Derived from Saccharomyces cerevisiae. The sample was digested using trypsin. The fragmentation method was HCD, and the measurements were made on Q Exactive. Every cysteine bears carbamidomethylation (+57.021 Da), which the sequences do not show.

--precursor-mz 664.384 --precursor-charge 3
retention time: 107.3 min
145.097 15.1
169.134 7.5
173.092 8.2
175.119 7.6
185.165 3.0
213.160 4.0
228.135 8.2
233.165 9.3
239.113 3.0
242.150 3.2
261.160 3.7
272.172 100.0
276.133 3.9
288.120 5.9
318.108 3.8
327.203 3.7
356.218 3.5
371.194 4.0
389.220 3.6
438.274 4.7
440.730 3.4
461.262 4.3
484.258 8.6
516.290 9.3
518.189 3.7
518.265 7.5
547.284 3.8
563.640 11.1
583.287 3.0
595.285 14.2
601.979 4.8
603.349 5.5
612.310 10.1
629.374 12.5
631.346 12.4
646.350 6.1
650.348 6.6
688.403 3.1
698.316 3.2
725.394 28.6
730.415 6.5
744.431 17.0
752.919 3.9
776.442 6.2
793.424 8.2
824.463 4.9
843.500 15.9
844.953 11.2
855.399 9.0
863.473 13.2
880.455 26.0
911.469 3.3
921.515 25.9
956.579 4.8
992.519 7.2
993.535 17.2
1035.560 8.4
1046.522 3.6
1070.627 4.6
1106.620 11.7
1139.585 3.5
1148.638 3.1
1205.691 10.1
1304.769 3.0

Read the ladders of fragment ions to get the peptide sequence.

Precursor at m/z 664.384 and 3+, hence neutral mass 1990.130 Da.

For the y series, read from the C-terminus and start from water plus a proton (19.018):
y1 175.119: +156.101 = R
y2 272.172: +97.053 = P
y? 612.310: +340.138 = a stretch of undetermined residues
y? 725.394: +113.084 = L/I
y? 824.463: +99.069 = V
y? 921.515: +97.052 = P
y? 1035.560: +114.045 = N
y? 1148.638: +113.078 = L/I
Gap between the last y ion and the whole peptide (MH+): 842.50 = a stretch of undetermined residues

b ladder from the N-terminus, baseline proton = 1.007:
b2 261.160: +260.153 = possibly F + L/I
b3 389.220: +128.060 = Q
b4 518.265: +129.045 = E
b5 631.346: +113.081 = L/I
b6 744.431: +113.085 = L/I
b7 843.500: +99.069 = V
b8 956.579: +113.079 = L/I
b9 1070.627: +114.048 = N

These steps get as far as [260.153 Da]QELLVLNPVL[340.138 Da]PR, leaving the gaps open. Mass does not tell L from I, so L stands for either.

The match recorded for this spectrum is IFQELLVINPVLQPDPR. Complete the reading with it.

The gap of 260.153 is IF, calculated 260.152.
The gap of 340.138 is QPD, calculated 340.138.
Its calculated mass is 1990.125 Da, and the precursor gives 1990.130.

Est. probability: 99%
Assigned peaks:
* 272.172 = y2
* 725.394 = y6
* 921.515 = y8
* 744.431 = b6
* 843.500 = b7
* 595.285 = y5-NH3
* 631.346 = b5
* 612.310 = y5
* 233.165 = a2
* 1035.560 = y9
* 228.135 = int. IN
* 175.119 = y1
* 518.265 = b4
* 650.348 = int. PVLQPD
* 603.349 = a5
* 824.463 = y7
* 956.579 = b8
* 438.274 = int. PVLQ
* 1070.627 = b9
* 461.262 = y8^2
* 371.194 = int. QEL
* 213.160 = int. LV
* 276.133 = int. FQ
* 261.160 = b2
* 327.203 = int. VIN
* 389.220 = b3
* 356.218 = int. ELL
* 242.150 = int. LQ
* 1148.638 = y10
* 185.165 = int. LV-CO
Probably mixed in: THNLEPYFESFINNLR (3+, m/z 665.33): b2 239.113, y4 516.290, y5 629.374, y6 776.442, b7 855.399, y7 863.473, y8 992.519, y9 1139.585